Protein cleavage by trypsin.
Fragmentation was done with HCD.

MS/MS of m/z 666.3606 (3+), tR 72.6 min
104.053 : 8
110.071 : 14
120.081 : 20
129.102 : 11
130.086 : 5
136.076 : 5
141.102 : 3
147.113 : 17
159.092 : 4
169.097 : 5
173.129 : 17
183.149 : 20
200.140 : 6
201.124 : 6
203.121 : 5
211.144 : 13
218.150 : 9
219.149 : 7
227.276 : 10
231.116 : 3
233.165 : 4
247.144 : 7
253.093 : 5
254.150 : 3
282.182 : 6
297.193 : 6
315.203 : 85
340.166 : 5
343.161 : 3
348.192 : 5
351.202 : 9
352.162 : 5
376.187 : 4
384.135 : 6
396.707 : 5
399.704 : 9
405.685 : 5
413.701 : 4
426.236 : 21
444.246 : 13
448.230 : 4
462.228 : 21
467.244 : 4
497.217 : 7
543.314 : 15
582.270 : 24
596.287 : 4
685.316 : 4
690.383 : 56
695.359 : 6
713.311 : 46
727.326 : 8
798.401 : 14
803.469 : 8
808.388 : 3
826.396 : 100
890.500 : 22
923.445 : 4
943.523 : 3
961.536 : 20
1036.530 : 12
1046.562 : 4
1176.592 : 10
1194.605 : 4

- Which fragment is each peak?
  104.053: M immonium, 110.071: H immonium, 120.081: F immonium, 129.102: y1-18, 130.086: y1-17, 141.102: internal PA-28, 147.113: y1, 169.097: internal PA, 183.149: internal LP-28, 200.140: y2-18, 201.124: y2-17, 203.121: a2, 211.144: internal LP, 218.150: y2, 219.149: internal FV-28, 231.116: b2, 247.144: internal FV, 253.093: internal HD, 282.182: internal PLA, 297.193: y3-18, 315.203: y3, 348.192: internal SIF, 352.162: internal VHD, 376.187: internal FVE, 384.135: internal HDM, 413.701: b7(2+), 426.236: y4-18, 444.246: y4, 462.228: b8(2+), 467.244: b4, 497.217: internal HDML, 543.314: y5, 582.270: b5, 685.316: a6, 690.383: y6, 713.311: b6, 798.401: a7, 803.469: y7, 808.388: b7-18, 826.396: b7, 890.500: y8, 923.445: b8, 943.523: y9-18, 961.536: y9, 1036.530: b9, 1176.592: b11-18, 1194.605: b11

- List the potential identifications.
  MVVHDMLPLASIFVEPAK (confidence 0.99)

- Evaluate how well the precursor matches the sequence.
  Theory gives m/z 666.3581; the error is then +3.7 ppm.

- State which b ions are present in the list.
  b2, b4, b5, b6, b7, b8, b9 and b11.

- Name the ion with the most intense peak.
  The peak at m/z 826.396 belongs to b7, i.e. the first 7 residues (MVVHDML), charge 1+.